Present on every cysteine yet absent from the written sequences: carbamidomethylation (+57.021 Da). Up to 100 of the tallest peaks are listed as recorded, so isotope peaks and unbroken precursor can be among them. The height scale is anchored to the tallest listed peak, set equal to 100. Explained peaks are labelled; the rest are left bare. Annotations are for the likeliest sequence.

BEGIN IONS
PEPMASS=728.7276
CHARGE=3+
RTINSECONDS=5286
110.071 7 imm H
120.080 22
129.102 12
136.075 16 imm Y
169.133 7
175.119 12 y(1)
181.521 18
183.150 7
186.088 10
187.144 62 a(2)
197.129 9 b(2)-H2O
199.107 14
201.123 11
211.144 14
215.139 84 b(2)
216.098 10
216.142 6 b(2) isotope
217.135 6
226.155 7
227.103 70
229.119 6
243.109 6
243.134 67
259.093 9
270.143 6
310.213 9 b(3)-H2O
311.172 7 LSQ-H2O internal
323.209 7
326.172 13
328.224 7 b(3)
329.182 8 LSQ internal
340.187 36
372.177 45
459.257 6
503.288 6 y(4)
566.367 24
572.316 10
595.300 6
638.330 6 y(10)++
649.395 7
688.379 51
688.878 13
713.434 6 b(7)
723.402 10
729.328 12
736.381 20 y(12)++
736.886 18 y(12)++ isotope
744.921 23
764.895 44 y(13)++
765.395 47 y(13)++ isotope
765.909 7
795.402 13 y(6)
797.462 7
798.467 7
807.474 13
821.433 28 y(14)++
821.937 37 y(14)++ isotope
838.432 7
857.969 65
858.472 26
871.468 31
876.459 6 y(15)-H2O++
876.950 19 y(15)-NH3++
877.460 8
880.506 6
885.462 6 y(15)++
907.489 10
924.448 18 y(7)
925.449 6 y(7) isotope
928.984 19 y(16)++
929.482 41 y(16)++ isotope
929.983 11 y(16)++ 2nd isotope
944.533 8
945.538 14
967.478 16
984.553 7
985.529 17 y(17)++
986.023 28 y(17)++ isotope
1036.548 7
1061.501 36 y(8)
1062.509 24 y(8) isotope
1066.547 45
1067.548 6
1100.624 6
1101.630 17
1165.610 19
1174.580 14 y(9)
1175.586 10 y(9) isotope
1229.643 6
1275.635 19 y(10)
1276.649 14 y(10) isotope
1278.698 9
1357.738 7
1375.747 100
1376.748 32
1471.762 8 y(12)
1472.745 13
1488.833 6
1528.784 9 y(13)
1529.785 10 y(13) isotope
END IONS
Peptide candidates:
1. TLLSQLGPVTLHEYEQVTR, probability 99%
Modifications: none
Chemical formula: C97H158N26O31
Calculated mass: 2183.1586 Da
Intensity explained: 42%
Cleavages seen: 13 of 18
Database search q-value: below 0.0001
Protein match: AAA family protein (TGME49_211690, S8GHS9)
Residues: 377-395
Taxon: Toxoplasma gondii
Probable second peptide in the scan: NAGLGVFPALGIGNR, 2+, precursor 728.41. Ions: b(2) 186.088; b(3) 243.109; y(8) 797.462; y(9) 944.533; y(11) 1100.624

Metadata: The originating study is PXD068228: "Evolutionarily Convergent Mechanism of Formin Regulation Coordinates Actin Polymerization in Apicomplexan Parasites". The sample under study is from Toxoplasma gondii ME49. The peptides result from digestion with trypsin. The measurements were made on Orbitrap Eclipse.